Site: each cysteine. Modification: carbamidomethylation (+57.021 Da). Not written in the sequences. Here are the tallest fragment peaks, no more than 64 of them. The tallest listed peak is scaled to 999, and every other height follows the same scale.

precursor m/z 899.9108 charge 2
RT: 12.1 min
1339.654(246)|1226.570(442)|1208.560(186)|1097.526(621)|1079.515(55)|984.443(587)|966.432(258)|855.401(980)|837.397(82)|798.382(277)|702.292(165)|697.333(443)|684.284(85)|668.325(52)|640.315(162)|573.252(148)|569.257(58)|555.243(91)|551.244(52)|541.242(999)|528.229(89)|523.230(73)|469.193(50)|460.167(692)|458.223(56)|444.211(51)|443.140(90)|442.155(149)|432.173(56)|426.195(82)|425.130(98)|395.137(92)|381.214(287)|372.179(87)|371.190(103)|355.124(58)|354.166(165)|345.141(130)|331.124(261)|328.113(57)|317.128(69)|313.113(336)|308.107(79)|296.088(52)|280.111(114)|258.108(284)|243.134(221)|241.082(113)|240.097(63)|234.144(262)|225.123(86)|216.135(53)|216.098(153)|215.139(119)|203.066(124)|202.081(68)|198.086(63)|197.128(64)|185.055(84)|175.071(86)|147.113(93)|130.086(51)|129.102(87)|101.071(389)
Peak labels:
mz,ion
101.071,Q immonium
129.102,y1-H2O
130.086,y1-NH3
147.113,y1
175.071,a2
185.055,b2-H2O
198.086,int. SQ-H2O
203.066,b2
215.139,int. EL-CO
216.098,int. SQ
216.135,y2-H2O
225.123,int. EL-H2O
234.144,y2
240.097,int. QE-H2O
243.134,int. EL
258.108,int. QE
280.111,int. CF-CO
308.107,int. CF
313.113,b3-H2O
317.128,int. GVC
331.124,b3
345.141,int. SQE
354.166,int. ELE-H2O
371.190,int. QEL
372.179,int. ELE
381.214,y3
395.137,int. CFS
432.173,a4
442.155,b4-H2O
443.140,b4-NH3
458.223,int. SQEL
460.167,b4
523.230,y4-H2O
541.242,y4
555.243,b5-H2O
573.252,b5
640.315,y5
684.284,b6-H2O
697.333,y6
702.292,b6
798.382,y7
837.397,y8-H2O
855.401,y8
966.432,y9-H2O
984.443,y9
1079.515,y10-H2O
1097.526,y10
1208.560,y11-H2O
1226.570,y11
1339.654,y12
Candidates:
1. DSQELELEGTGVCFSK: high, 99%
Modified residues: only the fixed ones
Chemical formula: C75H119N19O30S
Calculated mass: 1797.8091 Da
Mass error: -1.1 ppm
Backbone bonds with an ion: 14 of 15
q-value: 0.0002

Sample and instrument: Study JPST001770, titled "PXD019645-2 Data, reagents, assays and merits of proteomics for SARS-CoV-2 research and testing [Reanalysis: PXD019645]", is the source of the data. The peptides result from digestion with trypsin. Mass spectrometer used: Orbitrap Fusion Lumos.